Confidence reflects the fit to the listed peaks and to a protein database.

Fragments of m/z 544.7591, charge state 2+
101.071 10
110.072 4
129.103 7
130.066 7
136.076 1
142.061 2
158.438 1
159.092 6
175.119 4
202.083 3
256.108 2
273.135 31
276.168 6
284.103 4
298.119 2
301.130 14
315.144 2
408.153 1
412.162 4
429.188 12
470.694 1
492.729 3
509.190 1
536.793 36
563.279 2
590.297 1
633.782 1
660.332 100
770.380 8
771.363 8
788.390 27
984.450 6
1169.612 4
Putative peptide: NWQPSAETR
Conf.: secure
Modified residues: none; Elemental formula: C46H69N15O16; Explained intensity: 74%; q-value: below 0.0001; Species: Escherichia coli; Observed mass: 1087.504 Da; Order not fixed by the main ion series: N1-W2, S5-E7
Matched peaks:
mz,ion
101.071,imm. Q
159.092,imm. W
175.119,y1
273.135,a2
276.168,y2
284.103,b2-NH3
301.130,b2
315.144,internal WQ
412.162,b3-NH3
429.188,b3
563.279,y5
660.332,y6
770.380,y7-H2O
771.363,y7-NH3
788.390,y7

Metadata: The sample was obtained from Escherichia coli. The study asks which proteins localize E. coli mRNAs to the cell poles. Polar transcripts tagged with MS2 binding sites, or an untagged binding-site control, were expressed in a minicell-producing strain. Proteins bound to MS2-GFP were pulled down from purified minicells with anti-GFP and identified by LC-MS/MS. Sample details: strain: chi1488 (minicell-producing); material: minicells (cell poles); extract: anti-GFP pull-down of MS2-GFP-bound RNA, on-bead tryptic digest. The proteins underwent trypsin digestion. Instrument = Q Exactive Plus. Processing: isotope clusters collapsed and converted to charge 1; other peaks left as measured.